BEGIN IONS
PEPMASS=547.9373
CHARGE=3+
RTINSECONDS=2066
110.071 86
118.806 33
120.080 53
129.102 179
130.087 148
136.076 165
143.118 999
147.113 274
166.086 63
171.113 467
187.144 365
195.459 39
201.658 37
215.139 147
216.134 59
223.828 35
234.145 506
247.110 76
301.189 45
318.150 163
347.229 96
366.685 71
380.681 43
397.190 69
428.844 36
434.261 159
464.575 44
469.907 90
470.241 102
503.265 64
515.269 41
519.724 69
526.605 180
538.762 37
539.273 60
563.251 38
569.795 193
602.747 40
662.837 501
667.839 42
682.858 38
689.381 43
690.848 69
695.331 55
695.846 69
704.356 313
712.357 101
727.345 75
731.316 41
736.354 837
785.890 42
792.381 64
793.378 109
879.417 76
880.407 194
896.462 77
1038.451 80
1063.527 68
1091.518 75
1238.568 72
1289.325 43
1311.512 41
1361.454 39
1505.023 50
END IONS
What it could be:
- AVM[Oxidation]WGRNVYDSISK, almost certain
Calculated mass: 1640.7981 Da; Matched intensity: 65%; Bonds covered: 9 of 13; Observed mass: 1640.790 Da; Residues whose order the peaks leave open: G5-V8, Y9-D10
Fragment matches: 147.113 [y1] | 234.145 [y2] | 347.229 [y3] | 434.261 [y4] | 712.357 [y6] | 569.795 [y10²⁺] | 662.837 [y11²⁺] | 736.354 [y12²⁺] | 785.890 [y13²⁺] | 171.113 [b2] | 318.150 [b3] | 129.102 [y1-H2O] | 130.087 [y1-NH3] | 216.134 [y2-H2O] | 695.331 [y6-NH3] | 704.356 [y12-CH4SO²⁺] | 727.345 [y12-H2O²⁺] | 143.118 [a2] | 526.605 [parent-CH4SO³⁺] | 247.110 [internal VM[Oxidation]] | 136.076 [immonium Y]

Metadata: Sample: Homo sapiens. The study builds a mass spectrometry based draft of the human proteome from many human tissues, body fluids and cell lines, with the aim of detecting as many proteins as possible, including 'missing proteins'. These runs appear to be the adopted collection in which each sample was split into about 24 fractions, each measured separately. Proteolytic enzyme: trypsin. MS/MS fragmentation: HCD.